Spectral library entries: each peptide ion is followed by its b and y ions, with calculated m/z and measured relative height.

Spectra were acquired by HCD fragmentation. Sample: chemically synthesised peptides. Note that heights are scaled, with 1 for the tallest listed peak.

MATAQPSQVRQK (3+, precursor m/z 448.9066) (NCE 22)
1) 203.085 (0.18) b2
2) 304.133 (0.03) b3
3) 421.746 (0.13) y7^2
4) 485.775 (0.07) y8^2
5) 521.294 (0.14) y9^2
6) 571.817 (1.00) y10^2
7) 607.336 (0.74) y11^2
8) 842.484 (0.07) y7

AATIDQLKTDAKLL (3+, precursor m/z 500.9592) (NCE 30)
1) 132.102 (0.10) y1
2) 143.081 (0.69) b2
3) 187.144 (0.93) y3^2
4) 244.129 (0.18) b3
5) 245.186 (0.48) y2
6) 373.281 (0.11) y3
7) 394.747 (0.05) y7^2
8) 444.318 (0.20) y4
9) 515.319 (0.13) y9^2
10) 559.345 (0.06) y5
11) 572.832 (1.00) y10^2
12) 629.374 (0.60) y11^2
13) 660.393 (0.21) y6
14) 679.898 (0.88) y12^2
15) 685.388 (0.13) b13^2
16) 715.417 (0.20) y13^2
17) 788.488 (0.14) y7
18) 1057.552 (0.03) b10
19) 1144.657 (0.10) y10

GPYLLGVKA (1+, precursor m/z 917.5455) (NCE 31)
1) 218.150 (0.32) y2
2) 317.218 (0.19) y3
3) 318.145 (1.00) b3
4) 374.240 (0.37) y4
5) 431.229 (0.55) b4
6) 487.324 (0.34) y5
7) 544.313 (0.20) b5
8) 600.408 (0.17) y6
9) 601.334 (0.43) b6
10) 700.403 (0.38) b7

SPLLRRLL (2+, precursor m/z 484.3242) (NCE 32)
1) 132.102 (0.44) y1
2) 185.092 (0.83) b2
3) 245.186 (0.22) y2
4) 298.176 (0.50) b3
5) 335.740 (0.11) y5^2
6) 362.235 (1.00) b6^2
7) 392.282 (0.17) y6^2
8) 401.287 (0.33) y3
9) 411.260 (0.11) b4
10) 418.777 (0.44) b7^2
11) 440.808 (0.50) y7^2
12) 557.388 (0.11) y4
13) 567.361 (0.17) b5
14) 670.472 (0.11) y5

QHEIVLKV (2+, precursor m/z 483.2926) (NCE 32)
1) 118.086 (0.20) y1
2) 246.181 (1.00) y2
3) 266.125 (0.23) b2
4) 359.265 (0.32) y3
5) 395.167 (0.32) b3
6) 419.263 (0.17) y7^2
7) 424.753 (0.41) b7^2
8) 458.334 (0.18) y4
9) 508.251 (0.27) b4
10) 571.418 (0.15) y5
11) 607.320 (0.44) b5
12) 700.460 (0.27) y6
13) 720.404 (0.27) b6
14) 837.519 (0.05) y7

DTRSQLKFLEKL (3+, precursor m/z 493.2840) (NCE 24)
1) 609.828 (0.50) b10^2
2) 673.875 (1.00) b11^2
3) 701.358 (0.50) b6

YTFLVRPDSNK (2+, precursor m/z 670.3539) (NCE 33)
1) 147.113 (1.00) y1
2) 261.156 (0.16) y2
3) 265.118 (0.37) b2
4) 348.188 (0.18) y3
5) 538.298 (0.32) y9^2
6) 560.267 (0.13) y5
7) 588.822 (0.24) y10^2
8) 716.369 (0.23) y6
9) 780.440 (0.10) b6
10) 815.437 (0.38) y7
11) 928.521 (0.50) y8
12) 992.520 (0.35) b8
13) 1075.589 (0.81) y9
14) 1176.637 (0.26) y10
15) 1193.595 (0.18) b10

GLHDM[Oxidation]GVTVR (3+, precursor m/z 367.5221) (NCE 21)
1) 175.119 (0.06) y1
2) 188.121 (0.05) y3^2
3) 274.187 (0.08) y2
4) 285.621 (0.02) b5^2
5) 314.131 (0.04) b6^2
6) 363.666 (0.03) b7^2
7) 375.235 (1.00) y3
8) 414.189 (0.02) b8^2
9) 423.199 (0.03) b4
10) 465.727 (0.04) y8^2
11) 474.303 (0.04) y4
12) 531.325 (0.07) y5
13) 570.234 (0.05) b5
14) 627.255 (0.23) b6
15) 726.324 (0.03) b7

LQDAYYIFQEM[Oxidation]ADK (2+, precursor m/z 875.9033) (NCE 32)
1) 147.113 (0.08) y1
2) 242.150 (0.86) b2
3) 262.140 (0.11) y2
4) 333.177 (0.15) y3
5) 357.177 (1.00) b3
6) 428.214 (0.31) b4
7) 480.212 (0.31) y4
8) 591.277 (0.12) b5
9) 609.255 (0.32) y5
10) 737.313 (0.33) y6
11) 754.341 (0.06) b6
12) 755.332 (0.03) y12^2
13) 884.382 (0.81) y7
14) 997.466 (0.47) y8
15) 1160.529 (0.59) y9
16) 1323.593 (0.28) y10
17) 1394.630 (0.12) y11
18) 1509.657 (0.28) y12

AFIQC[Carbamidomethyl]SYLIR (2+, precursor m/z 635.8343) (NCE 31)
1) 175.119 (0.15) y1
2) 219.113 (0.52) b2
3) 288.203 (0.08) y2
4) 332.197 (0.09) b3
5) 401.287 (0.09) y3
6) 460.255 (0.02) b4
7) 470.239 (0.09) y7^2
8) 526.781 (0.06) y8^2
9) 564.350 (0.08) y4
10) 651.382 (0.28) y5
11) 811.413 (0.88) y6
12) 939.472 (1.00) y7
13) 1052.556 (0.39) y8

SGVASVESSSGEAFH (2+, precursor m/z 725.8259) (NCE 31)
1) 145.061 (0.05) b2
2) 156.077 (0.74) y1
3) 244.129 (1.00) b3
4) 303.145 (0.30) y2
5) 315.166 (0.36) b4
6) 374.182 (0.25) y3
7) 402.198 (0.21) b5
8) 501.267 (0.06) b6
9) 503.225 (0.07) y4
10) 560.246 (0.22) y5
11) 647.278 (0.24) y6
12) 717.341 (0.23) b8
13) 734.310 (0.34) y7
14) 821.342 (0.66) y8
15) 950.385 (0.97) y9
16) 1049.453 (0.44) y10
17) 1136.485 (0.58) y11
18) 1207.523 (0.34) y12

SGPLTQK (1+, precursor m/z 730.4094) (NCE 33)
1) 147.113 (0.19) y1
2) 242.114 (0.65) b3
3) 275.171 (0.43) y2
4) 355.198 (0.37) b4
5) 376.219 (1.00) y3
6) 456.245 (0.27) b5
7) 584.304 (0.12) b6
8) 586.356 (0.53) y5
9) 643.377 (0.09) y6